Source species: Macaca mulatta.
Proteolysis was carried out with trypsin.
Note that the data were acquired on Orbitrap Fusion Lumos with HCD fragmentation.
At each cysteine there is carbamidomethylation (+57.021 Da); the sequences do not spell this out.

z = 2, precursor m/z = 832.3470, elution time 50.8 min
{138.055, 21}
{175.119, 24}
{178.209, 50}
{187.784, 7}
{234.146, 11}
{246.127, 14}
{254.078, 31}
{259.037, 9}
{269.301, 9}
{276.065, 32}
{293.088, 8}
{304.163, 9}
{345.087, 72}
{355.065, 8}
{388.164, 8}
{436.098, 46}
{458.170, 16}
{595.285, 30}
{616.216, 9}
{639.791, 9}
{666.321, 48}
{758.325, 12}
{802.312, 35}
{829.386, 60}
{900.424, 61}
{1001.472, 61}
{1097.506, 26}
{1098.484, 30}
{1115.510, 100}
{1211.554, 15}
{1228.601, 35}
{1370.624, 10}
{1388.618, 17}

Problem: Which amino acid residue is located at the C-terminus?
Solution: Arginine [R].

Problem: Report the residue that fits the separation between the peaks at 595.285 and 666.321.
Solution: The step is 71.036; alanine (A) has residue mass 71.037 and matches it.

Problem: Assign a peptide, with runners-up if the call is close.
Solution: DCCLNTAYAYQER, probability 0.99

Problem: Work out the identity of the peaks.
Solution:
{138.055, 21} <unknown>
{175.119, 24} <y1>
{178.209, 50} <unknown>
{187.784, 7} <unknown>
{234.146, 11} <unknown>
{246.127, 14} <unknown>
{254.078, 31} <unknown>
{259.037, 9} <unknown>
{269.301, 9} <unknown>
{276.065, 32} <b2>
{293.088, 8} <unknown>
{304.163, 9} <y2>
{345.087, 72} <unknown>
{355.065, 8} <unknown>
{388.164, 8} <int(CLN)>
{436.098, 46} <b3>
{458.170, 16} <unknown>
{595.285, 30} <y4>
{616.216, 9} <unknown>
{639.791, 9} <unknown>
{666.321, 48} <y5>
{758.325, 12} <unknown>
{802.312, 35} <unknown>
{829.386, 60} <y6>
{900.424, 61} <y7>
{1001.472, 61} <y8>
{1097.506, 26} <y9-H2O>
{1098.484, 30} <y9-NH3>
{1115.510, 100} <y9>
{1211.554, 15} <unknown>
{1228.601, 35} <y10>
{1370.624, 10} <y11-H2O>
{1388.618, 17} <y11>

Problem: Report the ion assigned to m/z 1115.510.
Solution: m/z: 1115.510 | Ion: y9 | Description: the last 9 residues (NTAYAYQER), charge 1+

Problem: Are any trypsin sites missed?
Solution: Zero missed sites.

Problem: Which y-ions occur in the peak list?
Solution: y1, y2, y4, y5, y6, y7, y8, y9, y10 and y11.

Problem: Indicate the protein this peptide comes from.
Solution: Properdin (CFP, F7CGG5), residues 55 to 67; number of other genes with the same peptide: 1.